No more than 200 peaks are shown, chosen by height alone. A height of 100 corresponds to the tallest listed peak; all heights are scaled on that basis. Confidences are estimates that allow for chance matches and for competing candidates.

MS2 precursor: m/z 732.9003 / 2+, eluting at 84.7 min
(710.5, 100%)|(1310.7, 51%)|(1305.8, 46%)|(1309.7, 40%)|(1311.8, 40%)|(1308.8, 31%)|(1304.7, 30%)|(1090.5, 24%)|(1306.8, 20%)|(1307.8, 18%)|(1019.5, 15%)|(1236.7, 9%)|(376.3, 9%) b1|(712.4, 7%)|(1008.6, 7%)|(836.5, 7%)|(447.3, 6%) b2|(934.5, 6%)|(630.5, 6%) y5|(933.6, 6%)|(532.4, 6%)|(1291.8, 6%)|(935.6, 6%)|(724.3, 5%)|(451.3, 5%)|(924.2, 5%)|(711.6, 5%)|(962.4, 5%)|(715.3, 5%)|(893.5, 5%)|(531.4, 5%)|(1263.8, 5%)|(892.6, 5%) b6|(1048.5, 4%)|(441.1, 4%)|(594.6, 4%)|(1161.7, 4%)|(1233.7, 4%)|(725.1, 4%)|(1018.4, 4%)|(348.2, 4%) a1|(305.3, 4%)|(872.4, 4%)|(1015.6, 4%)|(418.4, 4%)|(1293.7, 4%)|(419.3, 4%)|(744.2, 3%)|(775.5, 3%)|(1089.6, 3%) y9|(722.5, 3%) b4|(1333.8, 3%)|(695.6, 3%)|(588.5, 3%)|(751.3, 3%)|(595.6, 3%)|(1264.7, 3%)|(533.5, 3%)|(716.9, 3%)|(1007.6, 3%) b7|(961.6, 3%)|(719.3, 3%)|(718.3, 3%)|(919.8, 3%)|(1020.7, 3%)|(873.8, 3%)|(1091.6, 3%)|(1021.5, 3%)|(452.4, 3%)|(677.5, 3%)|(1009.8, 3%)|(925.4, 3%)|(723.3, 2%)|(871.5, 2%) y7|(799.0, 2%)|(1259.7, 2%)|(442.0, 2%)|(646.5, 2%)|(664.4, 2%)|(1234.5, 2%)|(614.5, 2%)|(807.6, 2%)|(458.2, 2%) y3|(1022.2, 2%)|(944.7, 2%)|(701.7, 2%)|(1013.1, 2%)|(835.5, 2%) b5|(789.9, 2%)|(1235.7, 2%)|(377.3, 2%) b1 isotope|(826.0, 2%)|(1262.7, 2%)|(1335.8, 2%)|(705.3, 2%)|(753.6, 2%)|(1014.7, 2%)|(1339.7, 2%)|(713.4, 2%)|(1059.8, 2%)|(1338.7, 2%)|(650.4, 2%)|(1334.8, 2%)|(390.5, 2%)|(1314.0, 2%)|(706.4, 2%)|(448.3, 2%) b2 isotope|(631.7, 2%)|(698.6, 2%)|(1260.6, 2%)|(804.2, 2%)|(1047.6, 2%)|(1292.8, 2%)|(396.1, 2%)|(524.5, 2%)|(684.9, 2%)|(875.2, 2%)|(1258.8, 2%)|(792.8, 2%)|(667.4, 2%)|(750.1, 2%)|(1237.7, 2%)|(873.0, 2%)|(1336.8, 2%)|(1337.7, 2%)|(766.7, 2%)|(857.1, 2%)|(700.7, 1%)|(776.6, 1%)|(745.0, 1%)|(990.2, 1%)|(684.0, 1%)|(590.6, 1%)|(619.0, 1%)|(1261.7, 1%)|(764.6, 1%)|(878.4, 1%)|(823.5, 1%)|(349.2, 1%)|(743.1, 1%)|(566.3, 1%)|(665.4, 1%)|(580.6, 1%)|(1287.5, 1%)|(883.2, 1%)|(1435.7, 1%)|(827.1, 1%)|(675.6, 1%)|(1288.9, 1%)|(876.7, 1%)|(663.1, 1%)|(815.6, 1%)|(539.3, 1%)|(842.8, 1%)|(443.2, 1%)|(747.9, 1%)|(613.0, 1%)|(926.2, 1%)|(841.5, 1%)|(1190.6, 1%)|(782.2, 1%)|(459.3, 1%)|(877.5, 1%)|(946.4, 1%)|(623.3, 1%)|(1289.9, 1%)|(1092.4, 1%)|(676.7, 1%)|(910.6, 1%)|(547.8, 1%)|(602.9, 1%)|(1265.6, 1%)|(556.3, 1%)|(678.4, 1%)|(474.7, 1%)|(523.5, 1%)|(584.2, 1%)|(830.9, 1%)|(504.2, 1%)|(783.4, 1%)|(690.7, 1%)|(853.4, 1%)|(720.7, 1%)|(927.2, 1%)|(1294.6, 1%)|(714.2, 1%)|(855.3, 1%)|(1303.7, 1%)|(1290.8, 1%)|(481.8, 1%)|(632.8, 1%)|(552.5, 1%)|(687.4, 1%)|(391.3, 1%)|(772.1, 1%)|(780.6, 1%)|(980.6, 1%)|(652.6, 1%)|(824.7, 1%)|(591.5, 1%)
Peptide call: [TMTpro]-AAFQLGS[Formyl]PWR
Confidence in the match: 0.40

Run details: The sample is from Mus musculus. Proteins were digested with trypsin. Instrument: Orbitrap Eclipse (fragmentation by CID). Fragments were measured at unit resolution, so match them within 0.5 m/z.